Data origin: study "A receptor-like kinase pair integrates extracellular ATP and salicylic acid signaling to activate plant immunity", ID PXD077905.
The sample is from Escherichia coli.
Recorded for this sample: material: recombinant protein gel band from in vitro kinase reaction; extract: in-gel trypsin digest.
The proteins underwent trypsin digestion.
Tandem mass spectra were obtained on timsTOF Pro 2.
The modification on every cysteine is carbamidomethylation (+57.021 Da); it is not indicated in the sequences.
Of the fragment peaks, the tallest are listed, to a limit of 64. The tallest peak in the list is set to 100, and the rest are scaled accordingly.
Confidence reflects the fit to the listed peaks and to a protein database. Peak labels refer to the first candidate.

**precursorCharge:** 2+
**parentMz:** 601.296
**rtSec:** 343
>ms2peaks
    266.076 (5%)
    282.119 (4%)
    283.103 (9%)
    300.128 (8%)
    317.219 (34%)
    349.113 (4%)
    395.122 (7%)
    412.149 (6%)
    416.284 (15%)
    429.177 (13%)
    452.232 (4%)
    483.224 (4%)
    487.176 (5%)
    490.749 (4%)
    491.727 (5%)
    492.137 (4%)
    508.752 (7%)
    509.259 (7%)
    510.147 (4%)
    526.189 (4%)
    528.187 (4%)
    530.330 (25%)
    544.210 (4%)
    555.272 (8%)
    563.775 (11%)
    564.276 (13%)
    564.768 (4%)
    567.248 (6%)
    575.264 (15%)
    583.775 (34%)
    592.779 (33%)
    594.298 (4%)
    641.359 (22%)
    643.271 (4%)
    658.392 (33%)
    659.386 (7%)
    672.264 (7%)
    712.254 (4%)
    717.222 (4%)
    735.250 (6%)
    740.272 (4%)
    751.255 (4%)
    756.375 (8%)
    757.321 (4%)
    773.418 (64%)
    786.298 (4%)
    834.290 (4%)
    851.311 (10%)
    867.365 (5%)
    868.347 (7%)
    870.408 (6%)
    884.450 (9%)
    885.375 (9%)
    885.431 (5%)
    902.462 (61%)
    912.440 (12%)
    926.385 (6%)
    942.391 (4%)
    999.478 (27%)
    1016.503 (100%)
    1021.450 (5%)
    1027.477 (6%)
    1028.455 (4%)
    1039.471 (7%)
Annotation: 317.219 is y3, 416.284 is y4, 530.330 is y5, 658.392 is y6, 773.418 is y7, 902.462 is y8, 1016.503 is y9, 508.752 is y9^2+, 300.128 is b3, 429.177 is b4, 544.210 is b5, 672.264 is b6, 786.298 is b7, 885.375 is b8, 942.391 is b9, 641.359 is y6-NH3, 756.375 is y7-NH3, 884.450 is y8-H2O, 885.431 is y8-NH3, 999.478 is y9-NH3, 563.775 is y10-H2O^2+, 564.276 is y10-NH3^2+, 282.119 is b3-H2O, 283.103 is b3-NH3, 412.149 is b4-NH3, 526.189 is b5-H2O, 867.365 is b8-H2O, 868.347 is b8-NH3, 592.779 is precursor-NH3^2+, 487.176 is QNED internal
Leading candidate: GQNEDQNVGIK, probability 0.99
Modified residues: none; Elemental formula: C48H80N16O20; Calculated mass: 1200.5735 Da; Intensity explained: 72%; Bond coverage: 8 of 10; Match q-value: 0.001; Protein match: Chaperonin GroEL (groEL, P0A6F7); Position in protein: 431-441; Precursor neutral mass: 1200.577 Da